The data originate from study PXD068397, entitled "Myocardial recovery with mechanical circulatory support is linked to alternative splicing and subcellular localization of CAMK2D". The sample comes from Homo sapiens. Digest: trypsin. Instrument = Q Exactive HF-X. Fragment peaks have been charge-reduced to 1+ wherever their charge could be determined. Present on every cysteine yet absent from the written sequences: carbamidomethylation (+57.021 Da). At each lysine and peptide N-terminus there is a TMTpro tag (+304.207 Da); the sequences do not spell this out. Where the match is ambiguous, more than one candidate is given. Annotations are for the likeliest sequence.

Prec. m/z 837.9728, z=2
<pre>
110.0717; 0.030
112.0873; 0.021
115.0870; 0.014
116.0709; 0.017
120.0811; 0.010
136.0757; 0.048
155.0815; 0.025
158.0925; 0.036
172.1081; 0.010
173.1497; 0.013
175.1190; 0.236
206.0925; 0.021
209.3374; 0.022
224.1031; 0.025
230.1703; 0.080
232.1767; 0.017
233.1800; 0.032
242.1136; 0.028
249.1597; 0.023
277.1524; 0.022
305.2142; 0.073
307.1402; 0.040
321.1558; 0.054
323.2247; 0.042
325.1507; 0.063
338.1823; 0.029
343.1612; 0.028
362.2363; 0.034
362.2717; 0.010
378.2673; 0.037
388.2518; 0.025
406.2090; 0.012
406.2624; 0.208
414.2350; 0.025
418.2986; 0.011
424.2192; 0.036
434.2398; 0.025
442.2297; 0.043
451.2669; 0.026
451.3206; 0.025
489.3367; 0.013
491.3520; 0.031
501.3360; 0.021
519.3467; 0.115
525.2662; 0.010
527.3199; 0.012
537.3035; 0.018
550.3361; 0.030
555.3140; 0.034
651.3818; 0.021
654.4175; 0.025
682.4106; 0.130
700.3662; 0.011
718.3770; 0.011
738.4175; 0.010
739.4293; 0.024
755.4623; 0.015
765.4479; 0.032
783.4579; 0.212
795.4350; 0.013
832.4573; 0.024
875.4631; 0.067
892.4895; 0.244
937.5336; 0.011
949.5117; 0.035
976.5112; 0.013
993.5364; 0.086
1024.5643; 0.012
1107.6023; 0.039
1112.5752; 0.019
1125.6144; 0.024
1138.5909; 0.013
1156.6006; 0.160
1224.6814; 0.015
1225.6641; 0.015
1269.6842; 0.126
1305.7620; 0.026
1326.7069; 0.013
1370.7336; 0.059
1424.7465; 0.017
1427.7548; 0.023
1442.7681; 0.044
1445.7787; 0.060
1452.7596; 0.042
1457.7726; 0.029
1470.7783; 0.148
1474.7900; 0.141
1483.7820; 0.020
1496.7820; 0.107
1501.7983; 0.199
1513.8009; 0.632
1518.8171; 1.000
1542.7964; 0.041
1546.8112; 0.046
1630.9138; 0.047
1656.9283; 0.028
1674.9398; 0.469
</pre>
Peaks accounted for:
1674.9398  precursor
892.4895  y8
175.1190  y1
783.4579  b4
406.2624  b1
1156.6006  y10
682.4106  b3
1269.6842  y11
519.3467  b2
993.5364  y9
305.2142  cleaved tag
875.4631  y8-NH3
321.1558  y2-NH3
136.0757  Y immonium
442.2297  int(PGSTV)
1107.6023  b8-H2O
378.2673  a1
158.0925  y1-NH3
555.3140  int(PGSTVL)
765.4479  b4-H2O
491.3520  a2
550.3361  y4
338.1823  y2
343.1612  int(TPGS)
242.1136  int(PGS)
451.2669  y3
654.4175  a3
434.2398  y3-NH3
224.1031  int(PGS-H2O)
1125.6144  b8
112.0873  R-NH3 immonium
501.3360  b2-H2O
651.3818  y5
1224.6814  b9
755.4623  a4
1138.5909  y10-H2O
976.5112  y9-NH3
795.4350  y7
1024.5643  b7
937.5336  b6
738.4175  y6
Call: TIYTPGSTVLYR
Assignment confidence: 99%
Modifications: only the fixed ones | Molecular formula: C71[13C]7H124N16[15N]2O22 | Monoisotopic mass: 1673.9313 Da | Precursor error: -0.2 ppm | Backbone bonds with an ion: 11 of 11 | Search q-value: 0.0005 | Observed mass: 1673.931 Da | Order not shown by the fragments: none